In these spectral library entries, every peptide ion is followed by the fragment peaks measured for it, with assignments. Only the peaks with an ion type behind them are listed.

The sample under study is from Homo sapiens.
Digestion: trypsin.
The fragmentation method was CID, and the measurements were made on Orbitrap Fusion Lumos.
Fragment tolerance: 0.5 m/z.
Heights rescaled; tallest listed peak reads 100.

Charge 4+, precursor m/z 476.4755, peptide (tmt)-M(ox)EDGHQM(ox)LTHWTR
* (428.29, 100) [y10^3+]
* (462.29, 27) [y3]
* (544.86, 11) [y8^2+]
* (599.32, 10) [y4]
* (621.33, 36) [b3]
* (622.27, 4) [b3 isotope]
* (652.91, 11) [b9^2+]
Chance of being right: 99%